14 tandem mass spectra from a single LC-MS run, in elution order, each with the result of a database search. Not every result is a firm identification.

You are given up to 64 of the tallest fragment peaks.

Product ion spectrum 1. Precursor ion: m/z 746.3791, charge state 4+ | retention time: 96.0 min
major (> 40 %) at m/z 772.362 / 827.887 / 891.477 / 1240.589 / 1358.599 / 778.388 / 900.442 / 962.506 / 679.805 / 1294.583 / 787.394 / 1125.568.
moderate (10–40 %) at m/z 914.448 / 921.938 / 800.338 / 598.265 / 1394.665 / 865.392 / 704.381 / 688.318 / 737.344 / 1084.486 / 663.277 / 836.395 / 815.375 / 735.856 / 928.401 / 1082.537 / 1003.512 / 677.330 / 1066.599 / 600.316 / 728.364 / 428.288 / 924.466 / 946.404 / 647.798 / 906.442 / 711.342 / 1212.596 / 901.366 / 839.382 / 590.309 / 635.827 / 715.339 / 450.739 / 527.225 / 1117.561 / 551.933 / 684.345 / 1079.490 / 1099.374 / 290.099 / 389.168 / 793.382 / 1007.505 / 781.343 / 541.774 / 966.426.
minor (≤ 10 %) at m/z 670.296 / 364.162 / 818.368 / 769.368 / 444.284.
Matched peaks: y12 at 1358.599; y12^2+ at 679.805; y12-64 at 1294.583; b7 at 787.394; b10-17 at 1125.568; y7 at 800.338; b6 at 688.318; y6 at 663.277; b11^2+ at 600.316; y12-64^2+ at 647.798; y8 at 901.366; b12^2+ at 635.827; b8^2+ at 450.739; b6-18 at 670.296; b7-18 at 769.368
Proposed sequence: ALNDHHVLLEGALLKPNM[Oxidation]VTHGSDC[Carbamidomethyl]PK
Confidence: 0.90

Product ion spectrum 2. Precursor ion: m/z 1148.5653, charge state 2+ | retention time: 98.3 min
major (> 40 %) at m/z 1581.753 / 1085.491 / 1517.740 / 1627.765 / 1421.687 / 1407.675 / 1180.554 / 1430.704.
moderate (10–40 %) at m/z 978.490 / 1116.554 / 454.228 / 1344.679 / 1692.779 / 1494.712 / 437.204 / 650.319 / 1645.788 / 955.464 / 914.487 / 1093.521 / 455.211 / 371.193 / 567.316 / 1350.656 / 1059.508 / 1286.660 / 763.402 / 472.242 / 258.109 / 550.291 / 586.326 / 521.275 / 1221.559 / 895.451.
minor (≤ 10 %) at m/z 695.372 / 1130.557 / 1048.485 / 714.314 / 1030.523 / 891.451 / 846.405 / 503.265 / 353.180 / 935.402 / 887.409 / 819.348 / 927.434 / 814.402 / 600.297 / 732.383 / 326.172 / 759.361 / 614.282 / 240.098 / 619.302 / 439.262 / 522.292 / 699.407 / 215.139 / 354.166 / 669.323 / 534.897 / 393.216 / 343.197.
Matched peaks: y15 at 1581.753; y15-64 at 1517.740; b16-17 at 1627.765; y13 at 1407.675; y10 at 1180.554; y8 at 978.490; y10-64 at 1116.554; b4-18 at 454.228; y16-17 at 1692.779; y14 at 1494.712; y5 at 650.319; y9 at 1093.521; b4-17 at 455.211; b3 at 371.193; b5-18 at 567.316; y12 at 1350.656; y12-64 at 1286.660; y6 at 763.402; b4 at 472.242; b2 at 258.109; y4 at 521.275; b6-18 at 695.372; y7 at 891.451; y16-18^2+ at 846.405; y4-18 at 503.265; b3-18 at 353.180; b9-17 at 927.434; b2-18 at 240.098; y6-64 at 699.407; int IT at 215.139; b3-17 at 354.166; y3 at 393.216; a3 at 343.197
Proposed sequence: QEITIQSSGGLSDSQIEQM[Oxidation]VK with an M+2 precursor
Confidence: 0.99

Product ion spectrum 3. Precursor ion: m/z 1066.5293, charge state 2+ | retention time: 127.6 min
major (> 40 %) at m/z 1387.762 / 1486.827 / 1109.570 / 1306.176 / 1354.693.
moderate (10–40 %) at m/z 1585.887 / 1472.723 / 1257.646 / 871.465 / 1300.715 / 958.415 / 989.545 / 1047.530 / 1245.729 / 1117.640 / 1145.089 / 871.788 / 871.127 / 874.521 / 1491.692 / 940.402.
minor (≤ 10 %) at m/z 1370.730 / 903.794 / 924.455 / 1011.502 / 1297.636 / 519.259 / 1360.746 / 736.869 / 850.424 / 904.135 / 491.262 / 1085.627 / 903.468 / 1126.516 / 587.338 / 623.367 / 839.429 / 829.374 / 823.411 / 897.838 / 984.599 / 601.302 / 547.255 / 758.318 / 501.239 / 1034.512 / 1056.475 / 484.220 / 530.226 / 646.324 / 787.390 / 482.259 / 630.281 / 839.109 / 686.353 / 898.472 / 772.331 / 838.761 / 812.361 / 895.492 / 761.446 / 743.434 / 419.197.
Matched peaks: y14 at 1472.723; y8 at 924.455; y14^2+ at 736.869; y7 at 823.411; y4 at 482.259; y6 at 686.353; y17-18^2+ at 898.472
Proposed sequence: IM[Oxidation]GLDLPSGGHLTHGFYTAK with an M+1 precursor
Confidence: 0.45

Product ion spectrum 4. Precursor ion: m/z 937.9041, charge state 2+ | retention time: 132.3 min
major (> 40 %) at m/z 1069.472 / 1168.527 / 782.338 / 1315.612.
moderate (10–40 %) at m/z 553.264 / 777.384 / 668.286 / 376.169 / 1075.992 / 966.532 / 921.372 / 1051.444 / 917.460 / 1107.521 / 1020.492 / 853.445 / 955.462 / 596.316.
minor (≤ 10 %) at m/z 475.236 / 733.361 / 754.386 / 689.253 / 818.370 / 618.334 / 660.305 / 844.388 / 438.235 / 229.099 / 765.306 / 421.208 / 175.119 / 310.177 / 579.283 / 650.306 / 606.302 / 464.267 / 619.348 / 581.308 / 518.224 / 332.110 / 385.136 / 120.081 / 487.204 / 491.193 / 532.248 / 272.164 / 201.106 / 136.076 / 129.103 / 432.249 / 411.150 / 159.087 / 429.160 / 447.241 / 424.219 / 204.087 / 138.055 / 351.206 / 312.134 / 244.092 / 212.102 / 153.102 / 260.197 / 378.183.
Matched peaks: y9 at 1069.472; y10 at 1168.527; y6 at 782.338; y11 at 1315.612; y4 at 553.264; y5 at 668.286; int PMF at 376.169; y9-18 at 1051.444; int PMFV at 475.236; b6-18 at 689.253; y3 at 438.235; y6-17 at 765.306; y3-17 at 421.208; y2 at 310.177; b3 at 332.110; Imm-F at 120.081; Imm-Y at 136.076; y1-18 at 129.103; b4-18 at 411.150; b4 at 429.160; int DQ at 244.092; int MFV at 378.183
Proposed sequence: DDTPMFVMGVNN[Deamidated]DQYK
Confidence: 0.98

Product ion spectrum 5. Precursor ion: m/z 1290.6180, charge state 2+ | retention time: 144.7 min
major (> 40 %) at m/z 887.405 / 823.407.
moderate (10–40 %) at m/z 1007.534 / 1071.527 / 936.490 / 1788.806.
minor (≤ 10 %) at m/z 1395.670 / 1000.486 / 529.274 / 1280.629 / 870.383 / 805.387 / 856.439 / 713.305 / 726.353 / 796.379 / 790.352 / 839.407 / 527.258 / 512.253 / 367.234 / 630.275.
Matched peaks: y9 at 887.405; y9-64 at 823.407; y11-64 at 1007.534; y11 at 1071.527; y10-64 at 936.490; y14-64 at 1395.670; y10 at 1000.486; y5 at 529.274; y9-17 at 870.383; b8 at 856.439; y8-64 at 726.353; y8 at 790.352; b8-17 at 839.407; b4-18 at 367.234
Proposed sequence: LISAVENETYDC[Carbamidomethyl]IAIPGGM[Oxidation]PGAER with an M+1 precursor
Confidence: 0.85

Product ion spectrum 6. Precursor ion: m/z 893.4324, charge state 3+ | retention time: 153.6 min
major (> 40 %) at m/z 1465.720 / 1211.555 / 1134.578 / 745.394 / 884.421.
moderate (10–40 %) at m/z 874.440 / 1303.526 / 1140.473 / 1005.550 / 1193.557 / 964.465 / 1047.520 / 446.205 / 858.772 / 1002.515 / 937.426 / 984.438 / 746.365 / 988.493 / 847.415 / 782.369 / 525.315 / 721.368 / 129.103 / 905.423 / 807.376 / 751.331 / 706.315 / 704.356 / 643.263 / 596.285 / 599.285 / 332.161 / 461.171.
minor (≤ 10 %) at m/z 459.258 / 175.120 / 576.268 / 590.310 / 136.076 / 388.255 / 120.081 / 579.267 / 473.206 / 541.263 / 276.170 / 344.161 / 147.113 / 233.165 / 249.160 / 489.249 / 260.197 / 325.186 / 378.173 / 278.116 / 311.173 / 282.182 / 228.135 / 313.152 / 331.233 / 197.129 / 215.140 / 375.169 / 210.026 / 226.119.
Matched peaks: y13 at 1465.720; b10 at 1211.555; y10 at 1134.578; y7 at 745.394; y9 at 1005.550; b10-18 at 1193.557; b8-17 at 964.465; int PAYN at 446.205; y5 at 525.315; b6 at 721.368; y1-18 at 129.103; int PAYNPY at 706.315; int PAY at 332.161; int EPSM[Oxidation] at 461.171; Imm-Y at 136.076; y4 at 388.255; Imm-F at 120.081; b2 at 276.170; y1 at 147.113; y2 at 260.197; int YN at 278.116; int YNP at 375.169
Proposed sequence: FKPAYNPYTEPSM[Oxidation]EIFGYHAGLK with an M+2 precursor
Confidence: 0.85

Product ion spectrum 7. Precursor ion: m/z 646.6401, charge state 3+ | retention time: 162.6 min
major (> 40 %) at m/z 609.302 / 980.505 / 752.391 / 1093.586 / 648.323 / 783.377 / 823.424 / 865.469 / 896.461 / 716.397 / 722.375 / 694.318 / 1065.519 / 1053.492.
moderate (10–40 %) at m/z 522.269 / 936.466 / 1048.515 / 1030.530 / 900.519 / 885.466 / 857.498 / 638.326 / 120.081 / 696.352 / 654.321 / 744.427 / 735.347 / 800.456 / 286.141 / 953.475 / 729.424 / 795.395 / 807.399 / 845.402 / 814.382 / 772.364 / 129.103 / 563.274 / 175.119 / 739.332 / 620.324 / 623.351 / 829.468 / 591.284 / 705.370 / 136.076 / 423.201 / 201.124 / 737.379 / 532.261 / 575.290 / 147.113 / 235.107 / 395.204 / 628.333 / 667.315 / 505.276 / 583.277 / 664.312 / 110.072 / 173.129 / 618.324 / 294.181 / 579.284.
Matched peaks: y5 at 609.302; y7 at 823.424; y6 at 722.375; y9 at 1053.492; y4 at 522.269; b5 at 638.326; Imm-F at 120.081; y1 at 175.119; y5-18 at 591.284; y6-17 at 705.370; Imm-Y at 136.076; b6 at 737.379
Proposed sequence: VLYDFVM[Oxidation]DDTISPYSR with an M+1 precursor
Confidence: 0.99

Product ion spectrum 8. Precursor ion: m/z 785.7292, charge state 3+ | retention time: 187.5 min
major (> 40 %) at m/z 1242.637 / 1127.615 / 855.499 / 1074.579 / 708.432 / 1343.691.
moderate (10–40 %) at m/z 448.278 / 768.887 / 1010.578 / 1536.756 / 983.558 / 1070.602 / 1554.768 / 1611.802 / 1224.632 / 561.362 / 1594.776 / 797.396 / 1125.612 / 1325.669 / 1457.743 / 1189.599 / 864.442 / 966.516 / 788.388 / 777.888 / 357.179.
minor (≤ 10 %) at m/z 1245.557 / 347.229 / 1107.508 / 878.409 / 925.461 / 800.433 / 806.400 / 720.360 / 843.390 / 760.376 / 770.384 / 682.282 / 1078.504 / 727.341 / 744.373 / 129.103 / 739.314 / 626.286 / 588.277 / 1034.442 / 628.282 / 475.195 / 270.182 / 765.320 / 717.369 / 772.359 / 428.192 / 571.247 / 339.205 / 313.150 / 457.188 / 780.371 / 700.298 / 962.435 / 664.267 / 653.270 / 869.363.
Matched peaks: y11 at 1242.637; y10 at 1127.615; y7 at 855.499; y6 at 708.432; y12 at 1343.691; y4 at 448.278; y14-18^2+ at 768.887; y14-18 at 1536.756; y8 at 983.558; y9 at 1070.602; y14 at 1554.768; y15 at 1611.802; y11-18 at 1224.632; y5 at 561.362; y15-17 at 1594.776; y15-18^2+ at 797.396; y12-18 at 1325.669; y13 at 1457.743; y14^2+ at 777.888; y3 at 347.229; y18-18^2+ at 925.461; y15^2+ at 806.400; y13-18^2+ at 720.360; b8-17 at 727.341; b8 at 744.373; a2 at 129.103; b3 at 270.182; b4-18 at 339.205; int PNT at 313.150
Proposed sequence: GVISMANAGPNTN[Deamidated]GSQFFITTVK
Confidence: 0.98

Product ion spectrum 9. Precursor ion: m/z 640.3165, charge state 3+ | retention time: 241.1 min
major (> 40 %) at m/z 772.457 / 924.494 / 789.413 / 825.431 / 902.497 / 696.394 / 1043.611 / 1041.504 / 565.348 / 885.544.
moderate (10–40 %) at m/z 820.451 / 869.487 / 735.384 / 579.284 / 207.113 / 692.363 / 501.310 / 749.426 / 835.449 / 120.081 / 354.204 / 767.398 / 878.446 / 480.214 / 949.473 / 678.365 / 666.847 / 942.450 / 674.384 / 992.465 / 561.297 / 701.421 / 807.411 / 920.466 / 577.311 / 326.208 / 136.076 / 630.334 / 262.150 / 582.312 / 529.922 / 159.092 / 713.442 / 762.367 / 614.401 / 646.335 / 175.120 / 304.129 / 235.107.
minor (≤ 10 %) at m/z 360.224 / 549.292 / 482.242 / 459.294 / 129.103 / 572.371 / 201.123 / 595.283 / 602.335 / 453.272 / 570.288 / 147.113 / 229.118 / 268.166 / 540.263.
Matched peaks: b11 at 1041.504; y4 at 579.284; y5 at 692.363; Imm-F at 120.081; y6 at 878.446; y3 at 480.214; y7 at 949.473; Imm-W at 159.092; y1-18 at 129.103; y1 at 147.113
Proposed sequence: VAAGHFGSGWAWLVW[Dioxidation]DK
Confidence: 0.40

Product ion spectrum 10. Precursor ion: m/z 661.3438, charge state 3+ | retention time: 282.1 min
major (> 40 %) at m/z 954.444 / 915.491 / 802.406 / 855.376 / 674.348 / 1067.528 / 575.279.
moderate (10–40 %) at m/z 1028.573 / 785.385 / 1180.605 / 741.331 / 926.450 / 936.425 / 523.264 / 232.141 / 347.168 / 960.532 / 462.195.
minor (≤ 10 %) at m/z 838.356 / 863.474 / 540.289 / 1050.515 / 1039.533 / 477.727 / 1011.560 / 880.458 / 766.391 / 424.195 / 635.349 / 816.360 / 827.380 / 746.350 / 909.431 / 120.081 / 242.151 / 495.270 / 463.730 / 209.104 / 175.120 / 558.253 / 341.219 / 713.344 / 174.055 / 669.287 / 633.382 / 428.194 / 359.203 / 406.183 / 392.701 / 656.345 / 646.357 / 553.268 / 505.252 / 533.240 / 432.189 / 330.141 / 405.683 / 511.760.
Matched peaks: b8 at 954.444; y8 at 915.491; y7 at 802.406; b7 at 855.376; y6 at 674.348; b9 at 1067.528; y5 at 575.279; y9 at 1028.573; y7-17 at 785.385; b10 at 1180.605; b6 at 741.331; a8 at 926.450; b5 at 523.264; y2 at 232.141; y3 at 347.168; y4 at 462.195; b7-17 at 838.356; a9 at 1039.533; b8^2+ at 477.727; b4 at 424.195; a7 at 827.380; int LQ at 242.151; a5 at 495.270; b2 at 209.104; y1 at 175.120; y5-17 at 558.253; int LQV at 341.219; b7^2+ at 428.194; b4-18 at 406.183; y7-18^2+ at 392.701; b5-18 at 505.252; int SQVW[Dioxidation] at 533.240; int VW[Dioxidation]N at 432.189; y3-17 at 330.141
Proposed sequence: AHSQVW[Dioxidation]NVLLQVLDDGR
Confidence: 0.90

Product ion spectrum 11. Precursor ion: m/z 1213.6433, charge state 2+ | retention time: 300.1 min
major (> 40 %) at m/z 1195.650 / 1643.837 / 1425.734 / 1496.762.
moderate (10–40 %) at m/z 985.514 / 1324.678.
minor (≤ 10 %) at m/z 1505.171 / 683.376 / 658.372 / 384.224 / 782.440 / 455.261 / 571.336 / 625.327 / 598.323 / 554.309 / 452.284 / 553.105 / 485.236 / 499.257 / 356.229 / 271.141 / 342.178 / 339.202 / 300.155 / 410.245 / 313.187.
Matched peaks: y10 at 1195.650; y14 at 1643.837; y12 at 1425.734; y13 at 1496.762; y8 at 985.514; y11 at 1324.678; b8 at 683.376; y5 at 658.372; b5 at 384.224; b9 at 782.440; b6 at 455.261; y4 at 571.336; y4-17 at 554.309; a5 at 356.229; int AGAA at 271.141; int ALD at 300.155; b4 at 313.187
Proposed sequence: ALAGAALDVFATEPLPETSPLWR with an M+1 precursor
Confidence: 0.99

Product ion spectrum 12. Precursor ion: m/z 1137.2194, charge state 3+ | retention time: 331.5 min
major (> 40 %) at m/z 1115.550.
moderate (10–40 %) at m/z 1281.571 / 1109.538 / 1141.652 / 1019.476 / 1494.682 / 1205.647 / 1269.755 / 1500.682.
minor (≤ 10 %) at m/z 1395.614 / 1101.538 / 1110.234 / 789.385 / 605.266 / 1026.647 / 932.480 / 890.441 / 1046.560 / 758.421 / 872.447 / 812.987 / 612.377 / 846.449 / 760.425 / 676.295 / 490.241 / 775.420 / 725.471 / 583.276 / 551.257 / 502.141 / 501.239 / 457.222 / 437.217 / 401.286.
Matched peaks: prec-64^3+ at 1115.550; b11 at 1281.571; y10-64 at 1141.652; b9 at 1019.476; b13 at 1494.682; y10 at 1205.647; y11-64 at 1269.755; b12 at 1395.614; b7 at 789.385; b5 at 605.266; b8 at 890.441; y5-64 at 612.377; b4 at 490.241; b9-18^2+ at 501.239; y3 at 401.286
Proposed sequence: RAFDDAITEFDNVSEDSYKDSTLIM[Oxidation]QLLR with an M+1 precursor
Confidence: 0.90

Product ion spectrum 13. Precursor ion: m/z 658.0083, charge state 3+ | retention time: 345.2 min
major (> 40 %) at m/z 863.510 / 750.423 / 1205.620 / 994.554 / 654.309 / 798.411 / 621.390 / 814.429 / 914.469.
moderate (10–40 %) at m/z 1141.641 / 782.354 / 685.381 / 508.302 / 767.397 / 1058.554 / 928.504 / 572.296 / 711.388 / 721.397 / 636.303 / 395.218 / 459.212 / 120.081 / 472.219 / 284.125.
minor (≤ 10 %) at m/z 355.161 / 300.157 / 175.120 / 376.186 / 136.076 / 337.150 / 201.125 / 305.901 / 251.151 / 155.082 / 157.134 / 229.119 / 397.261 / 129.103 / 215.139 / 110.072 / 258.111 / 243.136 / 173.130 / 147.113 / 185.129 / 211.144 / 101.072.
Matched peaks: y7-64 at 863.510; y6-64 at 750.423; y9 at 1205.620; y8-64 at 994.554; b7 at 654.309; y6 at 814.429; b9 at 914.469; y5 at 685.381; y4-64 at 508.302; b8 at 767.397; y8 at 1058.554; y4 at 572.296; b7-18 at 636.303; y3-64 at 395.218; y3 at 459.212; Imm-F at 120.081; b3 at 284.125; b4 at 355.161; int ALD at 300.157; y1 at 175.120; int DLF at 376.186; b4-18 at 337.150; b2 at 155.082; Imm-H at 110.072; int GEA at 258.111
Proposed sequence: PGEAALDLFMIEILHM[Oxidation]R
Confidence: 0.98

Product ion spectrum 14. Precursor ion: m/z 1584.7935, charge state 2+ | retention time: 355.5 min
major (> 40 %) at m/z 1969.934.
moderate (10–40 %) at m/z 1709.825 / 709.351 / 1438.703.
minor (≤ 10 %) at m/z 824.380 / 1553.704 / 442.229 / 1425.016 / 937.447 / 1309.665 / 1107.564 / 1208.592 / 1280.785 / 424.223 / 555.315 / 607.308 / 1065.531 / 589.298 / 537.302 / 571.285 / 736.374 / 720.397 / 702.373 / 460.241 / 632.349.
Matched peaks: y17 at 1969.934; y15 at 1709.825; y5 at 709.351; y12 at 1438.703; y6 at 824.380; b5-18 at 442.229; y11 at 1309.665; y9 at 1107.564; b6-18 at 555.315; b10-18 at 1065.531; b7 at 720.397; b5 at 460.241
Proposed sequence: ISATSIFFESLPYGVDETTGLIDYEELR with an M+3 precursor
Confidence: 0.90

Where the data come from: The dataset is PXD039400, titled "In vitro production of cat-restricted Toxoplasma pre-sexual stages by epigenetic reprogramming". Organisms in this study: Homo sapiens and Toxoplasma gondii RH. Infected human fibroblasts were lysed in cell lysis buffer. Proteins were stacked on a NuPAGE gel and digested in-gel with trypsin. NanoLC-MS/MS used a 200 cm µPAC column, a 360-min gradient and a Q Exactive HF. Conditions of this sample: strain: RH AP2XII-1 mAID / AP2XI-2 mAID; material: infected human foreskin fibroblast cells; genotype: AP2XII-1 and AP2XI-2 conditional double knockdown (auxin-inducible degron); treatment: indole-3-acetic acid (AP2 depletion); time: 48 h; medium: DMEM with 10% fetal bovine serum. Digestion was done with trypsin. The instrument in this experiment was Q Exactive HF.